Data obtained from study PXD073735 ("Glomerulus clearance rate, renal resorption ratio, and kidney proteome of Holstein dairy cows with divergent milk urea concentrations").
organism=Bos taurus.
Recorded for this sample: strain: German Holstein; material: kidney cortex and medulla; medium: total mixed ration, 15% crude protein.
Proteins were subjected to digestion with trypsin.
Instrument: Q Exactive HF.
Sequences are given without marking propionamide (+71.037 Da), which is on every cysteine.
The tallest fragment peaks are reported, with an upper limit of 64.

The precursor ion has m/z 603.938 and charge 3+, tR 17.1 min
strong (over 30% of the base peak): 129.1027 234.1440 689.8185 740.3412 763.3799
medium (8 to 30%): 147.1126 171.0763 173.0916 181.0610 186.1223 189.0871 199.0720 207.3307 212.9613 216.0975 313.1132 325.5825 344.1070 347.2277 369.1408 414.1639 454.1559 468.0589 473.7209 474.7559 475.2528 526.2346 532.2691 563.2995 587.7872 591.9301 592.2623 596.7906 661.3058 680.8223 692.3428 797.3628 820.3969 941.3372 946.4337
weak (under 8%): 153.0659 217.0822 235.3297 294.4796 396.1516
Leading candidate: ESNTGEEDGKAESEISK
Assignment confidence: 99%
Other contenders: none
Modifications: none
Elemental formula: C71H116N20O35
Matched intensity: 65%
Cleavages seen: 13 of 16
From protein: A-kinase anchoring protein 12 (AKAP12, A0A3Q1MSB2)
Protein positions: 1488-1504
Taxon: Bos taurus
Order not shown by the fragments: E1-S2, G9-K10, S13-E14
Annotation: 689.8185 = y13++, 129.1027 = y1-H2O+, 740.3412 = y14++, 234.1440 = y2+, 763.3799 = y7+, 199.0720 = b2-H2O+, 147.1126 = y1+, 313.1132 = b3-H2O+, 532.2691 = y10++, 797.3628 = y15++, 596.7906 = y11++, 661.3058 = y12++, 414.1639 = b4-H2O+, 475.2528 = y9++ 13C, 563.2995 = y5+, 474.7559 = y9++, 216.0975 = internal NT, 189.0871 = a2+, 692.3428 = y6+, 347.2277 = y3+, 587.7872 = y11-H2O++, 186.1223 = internal GK, 217.0822 = b2+